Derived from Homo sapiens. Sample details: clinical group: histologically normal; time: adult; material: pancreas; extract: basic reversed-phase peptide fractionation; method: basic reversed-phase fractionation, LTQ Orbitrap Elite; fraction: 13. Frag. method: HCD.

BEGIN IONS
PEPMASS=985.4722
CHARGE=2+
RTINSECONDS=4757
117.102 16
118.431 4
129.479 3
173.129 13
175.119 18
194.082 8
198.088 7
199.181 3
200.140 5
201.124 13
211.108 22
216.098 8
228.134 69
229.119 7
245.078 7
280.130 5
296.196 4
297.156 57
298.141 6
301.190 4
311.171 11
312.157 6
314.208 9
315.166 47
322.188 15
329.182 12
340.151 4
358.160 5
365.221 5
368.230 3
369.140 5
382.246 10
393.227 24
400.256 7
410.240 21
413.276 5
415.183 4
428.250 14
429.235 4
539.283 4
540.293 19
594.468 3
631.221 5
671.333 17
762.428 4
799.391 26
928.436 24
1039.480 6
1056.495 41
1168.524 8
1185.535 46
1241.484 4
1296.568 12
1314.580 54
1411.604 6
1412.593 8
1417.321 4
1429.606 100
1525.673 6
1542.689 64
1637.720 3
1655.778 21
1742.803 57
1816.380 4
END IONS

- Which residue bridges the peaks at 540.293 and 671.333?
  A residue mass of 131.040, that of methionine (M), matches the observed gap of 131.040.

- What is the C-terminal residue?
  Residue: arginine (R).

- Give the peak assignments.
  y1 175.119
y2 322.188
y3 393.227
y4 540.293
y5 671.333
y6 799.391
y7 928.436
y8 1056.495
y9 1185.535
y10 1314.580
y11 1429.606
y12 1542.689
y13 1655.778
y14 1742.803
b2 228.134
b3 315.166
b4 428.250
y10-H2O 1296.568
y11-H2O 1411.604
y12-NH3 1525.673
b2-NH3 211.108
b3-H2O 297.156
b3-NH3 298.141
b4-H2O 410.240
a2 200.140
a4 400.256
int(SL-CO) 173.129
int(QS-H2O) 198.088
int(SL) 201.124
int(QS) 216.098
int(LD) 229.119
int(DE) 245.078
int(SLL-H2O) 296.196
int(QSL-H2O) 311.171
int(SLL) 314.208
int(QSL) 329.182
int(LDE-H2O) 340.151
int(LDE) 358.160
int(SLLD) 429.235

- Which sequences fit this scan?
  1. VQSLLDEEQEQMFAFR | almost certain

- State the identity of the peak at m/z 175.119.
  The peak at m/z 175.119 belongs to y1, i.e. the last residue (R), charge 1+.

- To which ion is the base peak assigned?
  Assignment for m/z 1429.606: y11, i.e. the last 11 residues (DEEQEQMFAFR), charge 1+.

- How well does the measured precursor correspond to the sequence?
  That is an error of +2.4 ppm, since the calculated m/z is 985.4698.

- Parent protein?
  Carboxypeptidase A1 (CPA1, P15085), residues 93 to 108.